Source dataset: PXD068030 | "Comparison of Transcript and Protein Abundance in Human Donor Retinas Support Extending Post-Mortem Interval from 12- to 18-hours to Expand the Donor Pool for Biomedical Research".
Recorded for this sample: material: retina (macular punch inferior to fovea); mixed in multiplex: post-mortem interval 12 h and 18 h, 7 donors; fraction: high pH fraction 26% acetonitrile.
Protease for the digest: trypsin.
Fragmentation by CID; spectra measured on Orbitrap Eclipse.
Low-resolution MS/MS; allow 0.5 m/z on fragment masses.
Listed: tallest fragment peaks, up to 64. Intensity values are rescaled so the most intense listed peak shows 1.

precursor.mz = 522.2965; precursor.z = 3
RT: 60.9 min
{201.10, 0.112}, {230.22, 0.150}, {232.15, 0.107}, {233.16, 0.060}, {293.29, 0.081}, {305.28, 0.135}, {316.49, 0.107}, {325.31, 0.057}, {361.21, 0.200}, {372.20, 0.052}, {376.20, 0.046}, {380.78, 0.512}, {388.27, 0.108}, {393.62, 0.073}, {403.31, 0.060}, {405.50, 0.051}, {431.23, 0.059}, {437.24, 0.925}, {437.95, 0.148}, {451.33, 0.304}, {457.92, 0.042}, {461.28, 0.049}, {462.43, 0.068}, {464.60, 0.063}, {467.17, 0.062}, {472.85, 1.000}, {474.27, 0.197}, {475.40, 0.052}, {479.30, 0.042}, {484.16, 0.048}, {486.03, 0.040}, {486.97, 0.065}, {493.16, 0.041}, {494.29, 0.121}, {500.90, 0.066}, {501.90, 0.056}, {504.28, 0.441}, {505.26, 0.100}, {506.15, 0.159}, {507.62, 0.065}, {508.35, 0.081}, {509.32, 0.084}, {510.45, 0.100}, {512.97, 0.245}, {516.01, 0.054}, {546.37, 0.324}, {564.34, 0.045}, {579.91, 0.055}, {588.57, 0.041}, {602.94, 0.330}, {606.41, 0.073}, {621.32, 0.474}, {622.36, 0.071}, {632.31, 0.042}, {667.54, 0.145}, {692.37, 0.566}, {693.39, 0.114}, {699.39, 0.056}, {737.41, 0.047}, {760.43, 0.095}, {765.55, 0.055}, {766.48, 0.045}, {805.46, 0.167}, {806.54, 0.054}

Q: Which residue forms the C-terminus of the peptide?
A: That is arginine (R).

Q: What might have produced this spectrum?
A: {"(+304.21)-AQQQLAFLEGR": 0.99}

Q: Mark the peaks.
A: 472.85 -> b6^2+ | 437.24 -> b5^2+ | 692.37 -> y6 | 380.78 -> b4^2+ | 621.32 -> y5 | 504.28 -> b2 | 602.94 -> b8^2+ | 546.37 -> b7^2+ | 361.21 -> y3 | 474.27 -> y4 | 805.46 -> y7 | 667.54 -> b9^2+ | 693.39 -> y6 isotope | 232.15 -> y2 | 505.26 -> b2 isotope | 760.43 -> b4 | 622.36 -> y5 isotope | 403.31 -> y7^2+ | 806.54 -> y7 isotope | 475.40 -> y4 isotope | 376.20 -> b1 | 632.31 -> b3

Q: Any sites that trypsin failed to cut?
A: No missed cleavages.

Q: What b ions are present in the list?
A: b1, b2, b3, b4, b5, b6, b7, b8 and b9.

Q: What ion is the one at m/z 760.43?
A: m/z 760.43 is identified as b4, representing the first 4 residues (AQQQ), charge 1+.

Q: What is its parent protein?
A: Coiled-coil and C2 domain-containing protein 1A (CC2D1A, Q6P1N0), residues 490 to 500.